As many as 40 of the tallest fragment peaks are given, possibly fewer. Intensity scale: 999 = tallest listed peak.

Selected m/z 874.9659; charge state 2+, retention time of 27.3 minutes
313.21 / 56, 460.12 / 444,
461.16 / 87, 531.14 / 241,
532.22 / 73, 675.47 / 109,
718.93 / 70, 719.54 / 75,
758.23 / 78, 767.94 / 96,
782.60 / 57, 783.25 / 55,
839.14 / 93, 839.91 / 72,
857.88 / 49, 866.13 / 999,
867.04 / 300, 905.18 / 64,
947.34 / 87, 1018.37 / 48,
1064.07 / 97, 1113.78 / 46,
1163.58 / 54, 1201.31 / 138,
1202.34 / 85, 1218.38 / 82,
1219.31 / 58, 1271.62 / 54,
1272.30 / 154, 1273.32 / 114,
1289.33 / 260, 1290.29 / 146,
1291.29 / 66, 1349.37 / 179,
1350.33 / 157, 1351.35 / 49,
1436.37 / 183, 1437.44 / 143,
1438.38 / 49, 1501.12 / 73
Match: QAISPSFLFNLAPDTK
Estimated confidence: fairly high, 90%
PTMs: none | Chemical formula: C81H125N19O24 | Monoisotopic mass: 1747.9145 Da | Backbone bonds with an ion: 7 of 15 | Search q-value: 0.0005 | Measured neutral mass: 1747.917 Da
What each peak is:
| m/z | ion |
|---|---|
| 460.12 | y4 |
| 531.14 | y5 |
| 758.23 | y7 |
| 905.18 | y8 |
| 1018.37 | y9 |
| 1349.37 | y12 |
| 675.47 | y12²⁺ |
| 1436.37 | y13 |
| 718.93 | y13²⁺ |
| 1218.38 | b11 |
| 1289.33 | b12 |
| 1201.31 | b11-NH3 |
| 1271.62 | b12-H2O |
| 1272.30 | b12-NH3 |
| 866.13 | precursor-H2O²⁺ |
| 461.16 | y4 M+1 |
| 532.22 | y5 M+1 |
| 1202.34 | b11-NH3 M+1 |
| 1219.31 | b11 M+1 |
| 1273.32 | b12-NH3 M+1 |
| 1290.29 | b12 M+1 |
| 1350.33 | y12 M+1 |
| 1437.44 | y13 M+1 |

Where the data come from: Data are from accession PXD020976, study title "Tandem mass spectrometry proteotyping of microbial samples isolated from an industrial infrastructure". Digestion was done with trypsin. Mass spectrometer: LTQ Orbitrap. Fragment m/z values are accurate only to about 0.5.